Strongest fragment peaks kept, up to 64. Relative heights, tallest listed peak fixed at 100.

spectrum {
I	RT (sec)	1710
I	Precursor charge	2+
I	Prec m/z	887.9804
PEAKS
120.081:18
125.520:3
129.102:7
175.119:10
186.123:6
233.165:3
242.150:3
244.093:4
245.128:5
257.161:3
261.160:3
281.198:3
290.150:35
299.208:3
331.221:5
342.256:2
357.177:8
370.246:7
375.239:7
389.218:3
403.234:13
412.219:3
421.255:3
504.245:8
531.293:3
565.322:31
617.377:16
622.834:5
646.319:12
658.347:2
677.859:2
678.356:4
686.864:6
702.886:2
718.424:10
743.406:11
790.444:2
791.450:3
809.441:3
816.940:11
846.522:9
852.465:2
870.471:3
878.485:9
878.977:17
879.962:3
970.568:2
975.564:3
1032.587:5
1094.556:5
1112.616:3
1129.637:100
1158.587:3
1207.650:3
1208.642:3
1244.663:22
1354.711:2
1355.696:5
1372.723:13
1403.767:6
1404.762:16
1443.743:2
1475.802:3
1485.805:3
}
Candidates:
* AAFLQDPGEKTPVFVR (confidence 99%)
Mods: none | Molecular formula: C82H127N21O23 | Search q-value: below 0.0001 | Organism: Akkermansia muciniphila | Precursor neutral mass: 1773.946 Da
Fragment annotation:
175.119,y1
421.255,y3
617.377,y5
718.424,y6
846.522,y7
975.564,y8
1032.587,y9
1129.637,y10
565.322,y10^2+
1244.663,y11
622.834,y11^2+
1372.723,y12
686.864,y12^2+
1485.805,y13
743.406,y13^2+
816.940,y14^2+
852.465,y15^2+
290.150,b3
403.234,b4
531.293,b5
646.319,b6
1158.587,b11
1354.711,b13
677.859,b13^2+
257.161,y2-NH3
1112.616,y10-NH3
1355.696,y12-NH3
678.356,y12-NH3^2+
375.239,a4
878.977,precursor-H2O^2+
233.165,int. FL-CO
242.150,int. LQ
244.093,int. QD
261.160,int. FL
357.177,int. LQD
389.218,int. FLQ
412.219,int. PGEK
504.245,int. FLQD
120.081,imm. F

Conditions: Species: Akkermansia muciniphila ATCC BAA-835. Enzyme used for proteolysis: trypsin. Instrument: Orbitrap Exploris 480, HCD.